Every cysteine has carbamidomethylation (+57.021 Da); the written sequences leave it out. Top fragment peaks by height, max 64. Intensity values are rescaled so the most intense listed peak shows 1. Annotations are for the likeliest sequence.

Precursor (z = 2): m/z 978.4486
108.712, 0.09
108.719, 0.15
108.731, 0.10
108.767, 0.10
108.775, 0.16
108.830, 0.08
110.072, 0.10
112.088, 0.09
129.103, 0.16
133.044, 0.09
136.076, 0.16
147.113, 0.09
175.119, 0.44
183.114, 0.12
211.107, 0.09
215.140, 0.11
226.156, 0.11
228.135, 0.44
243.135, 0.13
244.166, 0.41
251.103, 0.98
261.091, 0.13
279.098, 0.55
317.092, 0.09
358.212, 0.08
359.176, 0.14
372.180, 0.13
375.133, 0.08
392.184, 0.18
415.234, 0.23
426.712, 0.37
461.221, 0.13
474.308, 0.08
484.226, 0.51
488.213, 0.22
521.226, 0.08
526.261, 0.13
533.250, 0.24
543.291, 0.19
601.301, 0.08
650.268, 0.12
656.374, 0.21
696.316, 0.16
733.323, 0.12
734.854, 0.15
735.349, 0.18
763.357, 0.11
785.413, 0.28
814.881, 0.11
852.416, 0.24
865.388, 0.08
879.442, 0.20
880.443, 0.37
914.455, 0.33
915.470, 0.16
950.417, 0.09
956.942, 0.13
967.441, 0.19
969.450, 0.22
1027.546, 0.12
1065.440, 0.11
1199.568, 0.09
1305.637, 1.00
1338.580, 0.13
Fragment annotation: b2 = 228.135; y1 = 175.119; y6 = 852.416; y4 = 533.250; prec-H2O++ = 969.450; b4 = 488.213; y7 = 967.441; y12++ 13C = 735.349; y5 = 696.316; imm(Y) = 136.076; y12++ = 734.854; b3 = 359.176; y11-NH3 = 1338.580; y8-NH3 = 1065.440; imm(R-NH3) = 112.088; imm(C(cam)) = 133.044; y7-NH3 = 950.417; b2-NH3 = 211.107; internal NME = 375.133; b5 = 601.301
Interpretation: LNMELSSVDDRYPTCR (confident, 99%)
Monoisotopic mass: 1954.8877 Da; Error: -2.6 ppm; Matched intensity: 28%; Cleavages seen: 9 of 15; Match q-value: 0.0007; Organism: Salmo salar

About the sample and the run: The biological material was derived from Salmo salar. Recorded for this sample: material: blood serum. Digested with trypsin. Spectra were acquired by HCD fragmentation; the instrument was Q Exactive.